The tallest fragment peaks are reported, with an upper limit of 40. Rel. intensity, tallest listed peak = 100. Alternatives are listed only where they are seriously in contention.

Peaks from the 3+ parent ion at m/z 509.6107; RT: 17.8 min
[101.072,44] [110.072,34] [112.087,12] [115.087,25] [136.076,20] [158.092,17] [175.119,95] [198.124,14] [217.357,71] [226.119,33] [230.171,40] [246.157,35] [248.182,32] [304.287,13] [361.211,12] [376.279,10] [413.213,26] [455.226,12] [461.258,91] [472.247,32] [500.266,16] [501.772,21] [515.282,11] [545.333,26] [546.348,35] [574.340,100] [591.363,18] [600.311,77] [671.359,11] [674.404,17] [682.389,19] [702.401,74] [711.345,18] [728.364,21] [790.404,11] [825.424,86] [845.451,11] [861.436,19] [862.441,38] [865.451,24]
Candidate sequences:
#1 (tmt)-SSGLQPQGAPEAR [0.99]
PTMs: a TMT 6/10/11-plex tag on the N-terminus
Formula: C61[13C]4H108N19[15N]O22
Calculated monoisotopic mass: 1525.8052 Da
Matched intensity: 66%
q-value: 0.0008
Neutral mass: 1525.810 Da
Peak labels: b4 = 574.340, y1 = 175.119, b3 = 461.258, y8 = 825.424, y6 = 600.311, b5 = 702.401, imm(Q) = 101.072, cleaved tag = 230.171, y2 = 246.157, a4 = 546.348, int. QP = 226.119, y4 = 472.247, y8^2 = 413.213, y7 = 728.364, y7-NH3 = 711.345, a5 = 674.404, y1-NH3 = 158.092, int. QP-CO = 198.124, imm(R-NH3) = 112.087, y4-NH3 = 455.226

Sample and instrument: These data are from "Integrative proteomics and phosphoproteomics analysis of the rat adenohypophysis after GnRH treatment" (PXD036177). This sample is of Rattus norvegicus origin. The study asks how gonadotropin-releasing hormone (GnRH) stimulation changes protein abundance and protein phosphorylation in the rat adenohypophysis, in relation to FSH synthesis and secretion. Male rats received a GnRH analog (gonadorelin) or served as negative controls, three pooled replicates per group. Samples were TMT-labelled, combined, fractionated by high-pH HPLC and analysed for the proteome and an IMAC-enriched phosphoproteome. Sample details: material: adenohypophysis; multiplexed conditions: negative control and GnRH (gonadorelin) treated. Digested with trypsin. Mass spectrometer: Q Exactive HF. Fragmentation method: HCD.